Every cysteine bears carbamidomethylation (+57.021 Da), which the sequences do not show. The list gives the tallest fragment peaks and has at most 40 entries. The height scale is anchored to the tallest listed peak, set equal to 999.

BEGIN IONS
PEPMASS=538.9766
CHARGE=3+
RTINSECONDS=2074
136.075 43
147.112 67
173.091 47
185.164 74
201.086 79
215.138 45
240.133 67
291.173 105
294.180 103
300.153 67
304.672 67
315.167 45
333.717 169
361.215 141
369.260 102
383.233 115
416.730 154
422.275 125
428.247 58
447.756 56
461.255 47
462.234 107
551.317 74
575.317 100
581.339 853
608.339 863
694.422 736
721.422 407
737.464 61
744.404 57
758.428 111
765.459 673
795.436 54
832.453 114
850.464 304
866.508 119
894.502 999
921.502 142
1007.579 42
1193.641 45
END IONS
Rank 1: VLRPDIAELGEKFK
Confidence: 99%
Formula: C74H123N19O21
Explained intensity: 93%
Source protein: Membrane protein insertase YidC (yidC, A5FHA5)
Position in protein: 415-428
Species: Flavobacterium johnsoniae
Ions assigned: y1 (147.112); internal-AE-CO (173.091); a2 (185.164); internal-AE (201.086); b5²⁺ (291.173); y2 (294.180); internal-DIA (300.153); y5²⁺ (304.672); internal-GEK (315.167); y6²⁺ (361.215); b3 (369.260); b7²⁺ (383.233); y7-H2O²⁺ (416.730); y3 (422.275); internal-LGEK (428.247); b8²⁺ (447.756); y8²⁺ (461.255); internal-GEKF (462.234); y4 (551.317); b5 (581.339); y5 (608.339); b6 (694.422); y6 (721.422); a7 (737.464); y13²⁺ (758.428); b7 (765.459); y7-H2O (832.453); y7 (850.464); a8 (866.508); b8 (894.502); y8 (921.502); b9 (1007.579); b11 (1193.641)

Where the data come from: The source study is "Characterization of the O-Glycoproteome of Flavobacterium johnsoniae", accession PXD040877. organism=Flavobacterium johnsoniae UW101. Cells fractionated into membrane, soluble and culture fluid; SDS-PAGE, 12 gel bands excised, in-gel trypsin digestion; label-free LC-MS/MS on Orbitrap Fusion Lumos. Recorded for this sample: strain: UW101; extract: SDS-PAGE gel bands, trypsin digest. The protease here was trypsin. Tandem mass spectra were obtained on Orbitrap Fusion Lumos.